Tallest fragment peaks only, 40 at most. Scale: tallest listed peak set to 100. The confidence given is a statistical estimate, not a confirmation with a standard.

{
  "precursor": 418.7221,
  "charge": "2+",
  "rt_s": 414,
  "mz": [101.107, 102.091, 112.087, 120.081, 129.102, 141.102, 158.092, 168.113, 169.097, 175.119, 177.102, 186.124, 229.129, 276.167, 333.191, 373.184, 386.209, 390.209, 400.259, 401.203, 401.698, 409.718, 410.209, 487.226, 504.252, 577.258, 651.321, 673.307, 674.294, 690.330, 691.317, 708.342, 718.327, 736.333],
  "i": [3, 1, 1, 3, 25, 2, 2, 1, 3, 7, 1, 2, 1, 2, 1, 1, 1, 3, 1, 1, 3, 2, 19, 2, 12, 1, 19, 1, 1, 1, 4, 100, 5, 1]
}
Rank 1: KGFNNTR
Probability: 99%
Competing matches: none in contention
Modifications: none
Precursor mass error: -0.5 ppm
Share of listed intensity explained: 81%
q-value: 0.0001
Source protein: Large ribosomal subunit protein uL15 (rplO, B2UQM8)
Precursor neutral mass: 835.430 Da
Stretches of unproven order: none
Fragment matches: y(1) = 175.12 | y(2) = 276.17 | y(3) = 390.21 | y(4) = 504.25 | y(5) = 651.32 | y(6) = 708.34 | b(2) = 186.12 | b(3) = 333.19 | y(1)-NH3 = 158.09 | y(3)-NH3 = 373.18 | y(4)-NH3 = 487.23 | y(6)-H2O = 690.33 | y(6)-NH3 = 691.32 | b(2)-H2O = 168.11 | b(2)-NH3 = 169.10 | a(1) = 101.11 | prec-H2O(2+) = 409.72 | prec-NH3(2+) = 410.21 | imm(R-NH3) = 112.09 | imm(F) = 120.08

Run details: The sample was taken from Akkermansia muciniphila ATCC BAA-835. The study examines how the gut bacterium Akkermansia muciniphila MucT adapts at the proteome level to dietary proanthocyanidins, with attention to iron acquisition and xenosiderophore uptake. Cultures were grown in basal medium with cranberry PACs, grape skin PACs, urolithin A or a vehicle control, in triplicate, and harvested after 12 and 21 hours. Proteins were cut into peptides with trypsin. Tandem mass spectra were obtained on Orbitrap Exploris 480 by means of HCD fragmentation.